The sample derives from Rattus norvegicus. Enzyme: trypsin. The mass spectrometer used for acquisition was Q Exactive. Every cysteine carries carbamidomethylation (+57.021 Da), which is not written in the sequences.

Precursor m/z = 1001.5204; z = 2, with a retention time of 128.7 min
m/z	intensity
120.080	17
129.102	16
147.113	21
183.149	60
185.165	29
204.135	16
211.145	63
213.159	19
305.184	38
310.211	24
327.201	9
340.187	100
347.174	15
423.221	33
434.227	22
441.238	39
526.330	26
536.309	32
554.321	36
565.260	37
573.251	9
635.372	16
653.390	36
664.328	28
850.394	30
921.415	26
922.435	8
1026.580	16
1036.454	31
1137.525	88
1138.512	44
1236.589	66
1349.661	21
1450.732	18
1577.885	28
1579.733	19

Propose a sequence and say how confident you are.
VLPLETLVTDAGEVMETGK 0.99

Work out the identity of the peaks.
[(129.102, "y1-H2O"), (147.113, "y1"), (183.149, "LP-CO internal"), (185.165, "a2"), (204.135, "y2"), (211.145, "LP internal"), (213.159, "b2"), (305.184, "y3"), (310.211, "b3"), (340.187, "PLE internal"), (434.227, "y4"), (441.238, "PLET internal"), (554.321, "PLETL internal"), (565.260, "y5"), (635.372, "b6-H2O"), (653.390, "b6"), (664.328, "y6"), (850.394, "y8"), (1036.454, "y10"), (1137.525, "y11"), (1236.589, "y12"), (1349.661, "y13"), (1450.732, "y14"), (1579.733, "y15")]

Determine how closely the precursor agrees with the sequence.
Since the calculated m/z is 1001.5243, the error works out to -3.9 ppm.

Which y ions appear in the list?
y1, y2, y3, y4, y5, y6, y8, y10, y11, y12, y13, y14 and y15.